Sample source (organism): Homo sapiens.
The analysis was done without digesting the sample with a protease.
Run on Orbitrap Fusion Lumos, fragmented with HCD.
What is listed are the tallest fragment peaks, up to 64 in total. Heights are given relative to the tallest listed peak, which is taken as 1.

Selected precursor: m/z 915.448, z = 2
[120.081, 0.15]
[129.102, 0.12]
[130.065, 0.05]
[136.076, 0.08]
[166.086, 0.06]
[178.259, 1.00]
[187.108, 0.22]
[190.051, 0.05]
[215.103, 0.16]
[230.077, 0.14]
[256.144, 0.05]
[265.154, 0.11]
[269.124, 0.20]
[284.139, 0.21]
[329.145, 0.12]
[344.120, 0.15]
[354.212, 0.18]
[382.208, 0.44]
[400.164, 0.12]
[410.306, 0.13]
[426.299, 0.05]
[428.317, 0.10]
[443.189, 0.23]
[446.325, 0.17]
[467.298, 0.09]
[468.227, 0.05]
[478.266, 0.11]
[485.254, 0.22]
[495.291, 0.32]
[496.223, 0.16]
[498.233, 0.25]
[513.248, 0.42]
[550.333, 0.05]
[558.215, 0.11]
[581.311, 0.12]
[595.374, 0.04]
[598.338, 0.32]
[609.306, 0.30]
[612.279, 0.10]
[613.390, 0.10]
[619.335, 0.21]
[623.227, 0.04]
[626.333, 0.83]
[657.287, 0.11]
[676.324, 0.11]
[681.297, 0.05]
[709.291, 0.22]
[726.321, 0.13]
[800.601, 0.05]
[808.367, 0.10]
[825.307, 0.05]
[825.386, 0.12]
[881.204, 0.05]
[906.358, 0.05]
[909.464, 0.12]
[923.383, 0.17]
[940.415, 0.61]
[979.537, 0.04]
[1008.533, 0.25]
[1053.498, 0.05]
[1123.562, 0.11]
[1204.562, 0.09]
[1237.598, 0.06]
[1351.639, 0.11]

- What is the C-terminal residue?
  F (phenylalanine).

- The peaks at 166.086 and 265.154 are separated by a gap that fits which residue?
  The spacing of 99.068 matches valine (V), whose residue mass is 99.068.

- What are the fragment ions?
  120.081 [Imm-F] | 166.086 [y1] | 265.154 [y2] | 269.124 [int. PGN] | 329.145 [int. VDN] | 344.120 [int. DNN] | 382.208 [int. PGNI] | 400.164 [b4] | 443.189 [int. VDNN] | 485.254 [a5] | 495.291 [int. PGNII] | 496.223 [b5-NH3] | 498.233 [int. PWVD] | 513.248 [b5] | 598.338 [a6] | 609.306 [b6-NH3] | 612.279 [int. PWVDN] | 626.333 [b6] | 726.321 [int. PWVDNN] | 909.464 [b8] | 1008.533 [b9] | 1123.562 [b10] | 1204.562 [y10] | 1237.598 [b11] | 1351.639 [b12]

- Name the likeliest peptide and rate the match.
  1. MPGNIIPWVDNNVDVF | confident

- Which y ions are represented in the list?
  y1, y2 and y10.

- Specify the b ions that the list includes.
  b4, b5, b6, b8, b9, b10, b11 and b12.

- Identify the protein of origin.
  Neuronal pentraxin-2 (NPTX2, P47972), residues 398 to 413.